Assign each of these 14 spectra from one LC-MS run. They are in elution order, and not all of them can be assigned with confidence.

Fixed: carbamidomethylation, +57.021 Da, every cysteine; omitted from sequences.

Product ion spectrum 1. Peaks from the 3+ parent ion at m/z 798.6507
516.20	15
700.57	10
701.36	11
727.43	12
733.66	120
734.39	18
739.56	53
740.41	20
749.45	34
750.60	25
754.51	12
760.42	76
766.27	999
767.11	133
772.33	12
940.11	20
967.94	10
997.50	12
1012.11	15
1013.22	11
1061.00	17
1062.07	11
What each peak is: no ion series assigned
Top hit: no peptide assigned

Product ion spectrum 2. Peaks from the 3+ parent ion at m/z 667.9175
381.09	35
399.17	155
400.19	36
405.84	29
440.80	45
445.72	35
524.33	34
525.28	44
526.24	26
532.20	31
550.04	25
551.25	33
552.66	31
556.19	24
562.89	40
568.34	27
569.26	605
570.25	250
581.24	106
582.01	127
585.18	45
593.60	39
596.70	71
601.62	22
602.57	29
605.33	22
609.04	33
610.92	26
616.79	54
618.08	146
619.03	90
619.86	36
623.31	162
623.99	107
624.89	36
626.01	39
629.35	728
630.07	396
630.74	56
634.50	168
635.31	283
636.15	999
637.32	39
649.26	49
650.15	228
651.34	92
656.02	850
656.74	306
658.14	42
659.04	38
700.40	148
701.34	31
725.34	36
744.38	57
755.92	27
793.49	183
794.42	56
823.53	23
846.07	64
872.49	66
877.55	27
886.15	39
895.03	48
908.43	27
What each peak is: {"b4-H2O": 399.17, "b4-H2O M+1": 400.19, "y4": 556.19, "y10^2": 581.24, "precursor-H3PO4^3": 635.31, "y12^2": 700.40, "y14^2": 793.49}
Top hit: EEGTGES[Phospho]AGGS[Phospho]PARS[Phospho]LTR (prob. 65%) or EEGTGES[Phospho]AGGS[Phospho]PARSLT[Phospho]R (prob. 20%)
Same sequence; the site is what is uncertain.
Taxon: Mus musculus

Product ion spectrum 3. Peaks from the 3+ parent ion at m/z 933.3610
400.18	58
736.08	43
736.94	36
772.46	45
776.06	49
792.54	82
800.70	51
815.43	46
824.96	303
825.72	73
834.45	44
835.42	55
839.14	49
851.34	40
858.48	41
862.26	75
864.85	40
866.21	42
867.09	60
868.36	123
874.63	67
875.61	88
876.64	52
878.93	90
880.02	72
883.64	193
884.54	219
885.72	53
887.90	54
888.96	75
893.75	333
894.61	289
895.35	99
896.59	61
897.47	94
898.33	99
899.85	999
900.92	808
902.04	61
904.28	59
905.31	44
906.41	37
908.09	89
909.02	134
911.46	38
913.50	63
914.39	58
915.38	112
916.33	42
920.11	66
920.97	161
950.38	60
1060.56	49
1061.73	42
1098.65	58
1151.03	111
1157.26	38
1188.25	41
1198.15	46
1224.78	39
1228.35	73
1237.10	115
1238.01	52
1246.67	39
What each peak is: {"y3": 400.18, "b15-H3PO4^2": 772.46, "y7-H3PO4": 815.43, "y21^3": 824.96, "b16^2": 878.93, "y7-H2O": 895.35, "y7": 913.50, "b20-H3PO4^2": 1060.56, "b21-H3PO4^2": 1151.03, "y21^2": 1237.10}
Top hit: SGT[Phospho]PPRPGS[Phospho]VTNMQADECTAT[Phospho]PQR (prob. 30%) or S[Phospho]GTPPRPGS[Phospho]VTNMQADECTAT[Phospho]PQR (prob. 20%) or SGT[Phospho]PPRPGSVT[Phospho]NMQADECTAT[Phospho]PQR (prob. 15%) or S[Phospho]GTPPRPGSVT[Phospho]NMQADECTAT[Phospho]PQR (prob. 10%)
Same sequence; the site is what is uncertain.

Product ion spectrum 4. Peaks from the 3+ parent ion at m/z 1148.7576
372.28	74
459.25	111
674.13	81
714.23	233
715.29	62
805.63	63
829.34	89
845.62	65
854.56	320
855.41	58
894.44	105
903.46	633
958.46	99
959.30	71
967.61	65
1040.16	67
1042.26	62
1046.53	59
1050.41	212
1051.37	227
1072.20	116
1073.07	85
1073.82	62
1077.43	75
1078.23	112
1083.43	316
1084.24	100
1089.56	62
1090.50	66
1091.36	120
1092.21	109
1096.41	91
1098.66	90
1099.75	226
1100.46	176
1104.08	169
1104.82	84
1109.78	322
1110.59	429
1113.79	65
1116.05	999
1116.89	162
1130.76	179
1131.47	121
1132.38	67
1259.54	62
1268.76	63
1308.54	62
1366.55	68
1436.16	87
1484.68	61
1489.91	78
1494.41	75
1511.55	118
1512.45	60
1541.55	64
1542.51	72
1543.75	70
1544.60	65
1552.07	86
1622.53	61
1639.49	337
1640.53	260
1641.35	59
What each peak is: {"y3": 372.28, "y4": 459.25, "y7": 714.23, "y7 M+1": 715.29, "y15-H3PO4^2": 805.63, "y8": 829.34, "y15^2 or y16-H3PO4^2": 854.56, "y16-H2O^2": 894.44, "y16^2": 903.46, "y9": 958.46, "y9 M+1": 959.30, "b10-H2O": 1078.23, "b10": 1096.41, "precursor-H3PO4^3": 1116.05, "b21-H3PO4^2": 1130.76, "b23-H3PO4^2": 1259.54, "b23^2": 1308.54, "b27-H2O^2": 1484.68, "b14-NH3": 1494.41, "b14": 1511.55, "b14 M+1": 1512.45, "b15-H3PO4": 1541.55, "b15-H3PO4 M+1": 1542.51, "y28^2": 1552.07, "b15-NH3": 1622.53, "b15": 1639.49, "b15 M+1": 1640.53}
Top hit: ELVGDTGS[Phospho]QEGDNEQPSGS[Phospho]ET[Phospho]EEDPSASPQK (prob. 25%) or ELVGDTGS[Phospho]QEGDNEQPS[Phospho]GS[Phospho]ETEEDPSASPQK (prob. 20%) or ELVGDTGS[Phospho]QEGDNEQPS[Phospho]GSET[Phospho]EEDPSASPQK (prob. 20%) or ELVGDT[Phospho]GSQEGDNEQPSGS[Phospho]ET[Phospho]EEDPSASPQK (prob. 10%)
Same sequence; the site is what is uncertain.

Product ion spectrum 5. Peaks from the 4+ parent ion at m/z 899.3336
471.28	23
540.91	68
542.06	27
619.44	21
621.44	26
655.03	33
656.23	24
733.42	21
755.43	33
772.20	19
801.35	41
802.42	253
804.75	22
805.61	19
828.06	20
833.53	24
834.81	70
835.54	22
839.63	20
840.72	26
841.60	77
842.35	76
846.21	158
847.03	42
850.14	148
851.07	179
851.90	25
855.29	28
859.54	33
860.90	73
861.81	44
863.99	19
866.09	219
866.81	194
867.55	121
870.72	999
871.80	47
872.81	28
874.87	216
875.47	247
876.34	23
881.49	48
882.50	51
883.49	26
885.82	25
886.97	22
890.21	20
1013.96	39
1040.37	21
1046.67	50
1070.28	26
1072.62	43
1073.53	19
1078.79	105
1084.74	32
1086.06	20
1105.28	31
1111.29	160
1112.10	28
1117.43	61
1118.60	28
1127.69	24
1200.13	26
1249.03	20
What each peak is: no ion series assigned
Top hit: none found

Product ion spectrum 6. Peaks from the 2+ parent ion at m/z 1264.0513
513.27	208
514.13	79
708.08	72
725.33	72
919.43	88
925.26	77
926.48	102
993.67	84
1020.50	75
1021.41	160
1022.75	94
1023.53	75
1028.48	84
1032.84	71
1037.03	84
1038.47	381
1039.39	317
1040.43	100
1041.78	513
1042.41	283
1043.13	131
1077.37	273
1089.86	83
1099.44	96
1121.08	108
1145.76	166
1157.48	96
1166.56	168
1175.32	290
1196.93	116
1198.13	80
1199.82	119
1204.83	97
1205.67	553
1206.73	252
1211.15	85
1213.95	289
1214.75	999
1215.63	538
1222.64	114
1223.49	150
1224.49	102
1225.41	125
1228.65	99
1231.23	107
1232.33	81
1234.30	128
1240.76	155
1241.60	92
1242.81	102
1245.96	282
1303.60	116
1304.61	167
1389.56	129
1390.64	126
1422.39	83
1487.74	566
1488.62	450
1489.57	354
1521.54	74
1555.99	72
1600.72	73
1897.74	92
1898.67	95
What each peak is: {"y5": 513.27, "y5 M+1": 514.13, "b9": 925.26, "b10-H2O": 1020.50, "y9 or b10-NH3": 1021.41, "b10": 1038.47, "b10 M+1": 1039.39, "y20^2": 1041.78, "y23^2 or y12-H3PO4": 1205.67, "b12": 1222.64, "y12": 1303.60, "y14-H3PO4": 1389.56, "y14": 1487.74, "y14 M+1": 1488.62, "y15": 1600.72, "b18 or y18": 1897.74}
Top hit: DQEAPSPEALPSPGQES[Phospho]PDGPSPR picked at isotope +2 (prob. 90%) or DQEAPSPEALPSPGQ[Deamidated]ES[Phospho]PDGPSPR picked at isotope +1 (prob. 5%)
A deamidated peptide is hard to tell from a heavier isotope of the unmodified one.
Matched intensity: 34%; Taxon: Mus musculus; Order not fixed by the main ion series: D1-A4, P5-A9, P11-S12, P13-D19, G20-R24

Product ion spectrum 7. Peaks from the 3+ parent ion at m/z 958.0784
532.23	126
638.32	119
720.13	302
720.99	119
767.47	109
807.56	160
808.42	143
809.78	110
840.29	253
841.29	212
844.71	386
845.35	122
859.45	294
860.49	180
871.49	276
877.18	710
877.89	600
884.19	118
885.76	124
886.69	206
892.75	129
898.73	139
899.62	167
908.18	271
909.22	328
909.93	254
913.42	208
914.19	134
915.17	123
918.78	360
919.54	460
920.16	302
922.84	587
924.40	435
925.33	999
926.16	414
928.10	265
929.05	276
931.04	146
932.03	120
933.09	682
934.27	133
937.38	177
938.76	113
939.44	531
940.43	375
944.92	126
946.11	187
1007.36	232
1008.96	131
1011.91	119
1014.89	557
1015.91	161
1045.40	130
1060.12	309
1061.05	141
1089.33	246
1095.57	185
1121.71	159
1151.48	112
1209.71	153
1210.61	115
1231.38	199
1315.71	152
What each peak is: no ion series assigned
Top hit: no confident match

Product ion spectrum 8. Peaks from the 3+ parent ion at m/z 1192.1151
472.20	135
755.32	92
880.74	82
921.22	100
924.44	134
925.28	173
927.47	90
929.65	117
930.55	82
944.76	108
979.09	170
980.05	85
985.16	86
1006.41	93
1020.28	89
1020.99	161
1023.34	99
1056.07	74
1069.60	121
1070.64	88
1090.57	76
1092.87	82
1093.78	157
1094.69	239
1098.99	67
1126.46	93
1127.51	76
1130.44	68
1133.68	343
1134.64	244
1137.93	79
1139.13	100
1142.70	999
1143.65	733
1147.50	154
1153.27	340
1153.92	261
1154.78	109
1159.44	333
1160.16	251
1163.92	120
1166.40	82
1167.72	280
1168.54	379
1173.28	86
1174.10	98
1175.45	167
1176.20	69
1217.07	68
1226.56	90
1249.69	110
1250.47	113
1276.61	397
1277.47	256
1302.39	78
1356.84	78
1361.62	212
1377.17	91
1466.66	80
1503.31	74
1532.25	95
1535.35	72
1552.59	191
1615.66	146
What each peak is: {"y4": 472.20, "b8-H3PO4": 755.32, "b10-H3PO4": 925.28, "y15^2": 927.47, "y17^2": 1020.28, "b10": 1023.34, "y9": 1069.60, "y9 M+1": 1070.64, "b20^2": 1098.99, "y19-H3PO4^2": 1126.46, "b21-H2O^2": 1153.92, "precursor-H3PO4^3": 1159.44, "y19^2": 1175.45, "y20-H2O^2": 1217.07, "y10": 1250.47, "y21^2": 1276.61, "b23^2": 1302.39, "y23^2 or y11-NH3": 1361.62, "y24-H3PO4^2": 1377.17, "b27-H3PO4^2": 1503.31, "y26^2": 1532.25, "b14": 1535.35, "y27^2": 1615.66}
Top hit: GSAES[Phospho]PDEGITTT[Phospho]EGEGECEQT[Phospho]PEELEPVEK (prob. 70%) or GS[Phospho]AESPDEGITTT[Phospho]EGEGECEQT[Phospho]PEELEPVEK (prob. 10%)
Same sequence; the site is what is uncertain.
Taxon: Mus musculus

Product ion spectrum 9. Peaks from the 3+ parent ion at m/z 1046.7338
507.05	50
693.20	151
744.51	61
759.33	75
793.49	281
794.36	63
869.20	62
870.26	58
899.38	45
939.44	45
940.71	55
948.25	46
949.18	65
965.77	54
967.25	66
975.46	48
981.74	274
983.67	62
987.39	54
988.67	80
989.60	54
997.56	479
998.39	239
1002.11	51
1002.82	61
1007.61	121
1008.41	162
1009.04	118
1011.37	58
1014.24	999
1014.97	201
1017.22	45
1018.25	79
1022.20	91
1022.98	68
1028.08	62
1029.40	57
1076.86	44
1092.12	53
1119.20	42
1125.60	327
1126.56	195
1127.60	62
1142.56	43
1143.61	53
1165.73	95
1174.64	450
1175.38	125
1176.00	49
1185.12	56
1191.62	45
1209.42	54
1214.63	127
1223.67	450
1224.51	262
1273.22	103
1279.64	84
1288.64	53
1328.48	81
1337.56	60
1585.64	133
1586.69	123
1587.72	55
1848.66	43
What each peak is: {"b6": 693.20, "y8-H3PO4": 939.44, "b9": 948.25, "y16^2": 967.25, "y18-H3PO4^2": 997.56, "b20-H3PO4^2": 1002.82, "precursor-H3PO4^3": 1014.24, "b10-H2O": 1029.40, "y21^2": 1175.38, "y10": 1209.42, "y22^2": 1223.67, "y23^2": 1273.22, "y24-H3PO4^2": 1288.64, "b25-H3PO4^2 or y24-H2O^2": 1328.48, "y24^2": 1337.56}
Top hit: YSDVEVPASVTGHSFAS[Phospho]DGDS[Phospho]GTCS[Phospho]PLR (prob. 20%) or YSDVEVPASVTGHS[Phospho]FASDGDS[Phospho]GTCS[Phospho]PLR (prob. 20%) or YSDVEVPASVTGHS[Phospho]FAS[Phospho]DGDSGTCS[Phospho]PLR (prob. 5%) or YSDVEVPASVT[Phospho]GHSFASDGDS[Phospho]GTCS[Phospho]PLR (prob. 5%)
Same sequence; the site is what is uncertain.

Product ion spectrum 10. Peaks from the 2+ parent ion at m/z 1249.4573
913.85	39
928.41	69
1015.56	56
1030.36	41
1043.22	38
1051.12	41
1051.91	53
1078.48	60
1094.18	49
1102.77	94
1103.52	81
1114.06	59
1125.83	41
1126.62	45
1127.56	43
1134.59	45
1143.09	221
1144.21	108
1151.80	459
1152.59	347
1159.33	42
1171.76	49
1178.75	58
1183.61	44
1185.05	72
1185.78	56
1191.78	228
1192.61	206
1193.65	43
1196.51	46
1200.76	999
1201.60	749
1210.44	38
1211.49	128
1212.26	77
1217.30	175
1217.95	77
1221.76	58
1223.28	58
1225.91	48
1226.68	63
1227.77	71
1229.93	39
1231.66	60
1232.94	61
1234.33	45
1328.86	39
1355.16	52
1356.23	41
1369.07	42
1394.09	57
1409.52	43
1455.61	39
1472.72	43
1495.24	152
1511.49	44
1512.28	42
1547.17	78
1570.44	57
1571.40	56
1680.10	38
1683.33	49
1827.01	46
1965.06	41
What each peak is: {"b8": 928.41, "b9": 1015.56, "b10-NH3": 1126.62, "b11-NH3": 1183.61, "precursor-H3PO4^2": 1200.76, "y8": 1211.49, "y12-H3PO4": 1472.72, "y12": 1570.44, "y12 M+1": 1571.40}
Top hit: VAELEEEQSQGSS[Phospho]S[Phospho]YS[Phospho]DWVK (prob. 20%) or VAELEEEQSQGS[Phospho]SS[Phospho]YS[Phospho]DWVK (prob. 10%) or VAELEEEQSQGS[Phospho]S[Phospho]SYS[Phospho]DWVK (prob. 10%) or VAELEEEQSQGSS[Phospho]SY[Phospho]S[Phospho]DWVK (prob. 10%)
Same sequence; the site is what is uncertain.

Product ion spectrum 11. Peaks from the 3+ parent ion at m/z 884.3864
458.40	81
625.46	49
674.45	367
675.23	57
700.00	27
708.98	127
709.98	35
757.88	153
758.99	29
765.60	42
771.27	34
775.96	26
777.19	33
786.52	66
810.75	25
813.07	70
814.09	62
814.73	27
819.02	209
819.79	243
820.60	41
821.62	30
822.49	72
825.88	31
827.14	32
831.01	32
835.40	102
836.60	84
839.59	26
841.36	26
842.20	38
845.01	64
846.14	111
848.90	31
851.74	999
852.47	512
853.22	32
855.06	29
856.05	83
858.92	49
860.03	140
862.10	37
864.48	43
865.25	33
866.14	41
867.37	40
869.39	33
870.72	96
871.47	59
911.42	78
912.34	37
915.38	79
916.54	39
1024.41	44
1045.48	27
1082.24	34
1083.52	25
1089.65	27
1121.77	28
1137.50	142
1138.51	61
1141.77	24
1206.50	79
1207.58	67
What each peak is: {"y8^2": 458.40, "y12^2": 674.45, "y13-H3PO4^2": 708.98, "y13^2": 757.88, "b14-H3PO4^2": 819.79, "precursor-H3PO4^3": 851.74, "b14-H2O^2": 860.03, "y15^2": 870.72, "b7": 911.42, "b7 M+1": 912.34, "y8": 915.38, "y8 M+1": 916.54, "b8": 1024.41, "b9": 1137.50, "b9 M+1": 1138.51, "b10-H3PO4": 1206.50, "b10-H3PO4 M+1": 1207.58}
Top hit: LTRS[Phospho]PFEIIS[Phospho]PPAS[Phospho]PPEMTGQR (prob. 75%) or LT[Phospho]RSPFEIIS[Phospho]PPAS[Phospho]PPEMTGQR (prob. 10%)
Same sequence; the site is what is uncertain.

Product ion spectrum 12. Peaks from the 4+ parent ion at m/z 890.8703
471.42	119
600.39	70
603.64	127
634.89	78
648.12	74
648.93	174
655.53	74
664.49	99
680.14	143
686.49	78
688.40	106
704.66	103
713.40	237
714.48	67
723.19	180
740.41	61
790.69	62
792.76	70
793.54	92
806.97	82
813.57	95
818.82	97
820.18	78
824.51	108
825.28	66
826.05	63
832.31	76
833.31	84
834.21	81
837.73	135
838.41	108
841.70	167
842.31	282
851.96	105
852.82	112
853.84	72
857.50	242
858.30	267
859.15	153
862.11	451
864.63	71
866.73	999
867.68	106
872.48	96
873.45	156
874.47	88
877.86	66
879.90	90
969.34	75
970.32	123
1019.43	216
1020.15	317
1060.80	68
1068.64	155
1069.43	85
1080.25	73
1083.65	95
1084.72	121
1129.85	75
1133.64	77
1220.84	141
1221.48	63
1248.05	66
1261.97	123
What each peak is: {"y9^2": 471.42, "b12^2": 648.93, "b13-H3PO4^2": 664.49, "y6": 686.49, "b6-H2O": 723.19, "y7-NH3": 740.41, "b16-H3PO4^2": 851.96, "precursor-H3PO4^4": 866.73, "b8": 969.34, "y18^2": 1020.15, "y19^2": 1068.64, "b21-H3PO4^2": 1129.85}
Top hit: RDT[Phospho]SSNDINGGVEPT[Phospho]PSTVST[Phospho]PS[Phospho]PSADLLGLR (prob. 20%) or RDT[Phospho]SSNDINGGVEPT[Phospho]PSTVST[Phospho]PSPS[Phospho]ADLLGLR (prob. 5%) or RDT[Phospho]SSNDINGGVEPTPST[Phospho]VST[Phospho]PS[Phospho]PSADLLGLR (prob. 5%)
Same sequence; the site is what is uncertain.

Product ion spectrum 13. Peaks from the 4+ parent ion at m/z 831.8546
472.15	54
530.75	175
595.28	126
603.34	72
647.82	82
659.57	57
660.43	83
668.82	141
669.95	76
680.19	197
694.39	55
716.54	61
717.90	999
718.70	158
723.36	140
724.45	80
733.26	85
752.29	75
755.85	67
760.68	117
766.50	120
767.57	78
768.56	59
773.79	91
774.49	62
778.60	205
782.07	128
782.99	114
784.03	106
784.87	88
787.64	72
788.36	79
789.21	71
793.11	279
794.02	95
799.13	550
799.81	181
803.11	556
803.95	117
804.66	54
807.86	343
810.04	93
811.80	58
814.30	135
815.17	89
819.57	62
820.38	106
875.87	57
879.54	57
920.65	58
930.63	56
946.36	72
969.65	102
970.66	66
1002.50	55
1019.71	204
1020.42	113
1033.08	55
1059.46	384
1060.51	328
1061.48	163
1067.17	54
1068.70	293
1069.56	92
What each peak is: no ion series assigned
Top hit: none found

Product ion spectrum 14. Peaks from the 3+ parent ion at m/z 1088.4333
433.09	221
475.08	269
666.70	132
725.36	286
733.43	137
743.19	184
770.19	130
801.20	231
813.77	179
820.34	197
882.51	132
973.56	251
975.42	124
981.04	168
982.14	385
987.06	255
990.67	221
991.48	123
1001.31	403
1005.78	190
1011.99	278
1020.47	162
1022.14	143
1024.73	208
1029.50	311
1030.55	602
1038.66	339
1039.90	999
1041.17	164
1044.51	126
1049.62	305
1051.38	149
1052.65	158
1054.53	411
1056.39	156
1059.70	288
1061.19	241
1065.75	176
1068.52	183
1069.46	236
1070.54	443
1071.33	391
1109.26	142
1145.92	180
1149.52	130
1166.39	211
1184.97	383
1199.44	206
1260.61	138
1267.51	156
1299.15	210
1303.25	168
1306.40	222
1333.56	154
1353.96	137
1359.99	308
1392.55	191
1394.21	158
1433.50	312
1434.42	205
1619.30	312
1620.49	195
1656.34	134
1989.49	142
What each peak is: no ion series assigned
Top hit: no confident match

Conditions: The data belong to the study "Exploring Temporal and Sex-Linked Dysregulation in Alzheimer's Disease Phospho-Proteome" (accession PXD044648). The sample analysed here came from Mus musculus. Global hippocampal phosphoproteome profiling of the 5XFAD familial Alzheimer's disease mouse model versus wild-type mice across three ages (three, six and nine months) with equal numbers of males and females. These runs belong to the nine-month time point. Conditions of this sample: material: hippocampus; time: 9 months of age; extract: TiO2-enriched phosphopeptides. Peptides were produced with trypsin as the protease. Data were collected with CID fragmentation on LTQ Orbitrap Elite. Fragments were measured at unit resolution, so match them within 0.5 m/z.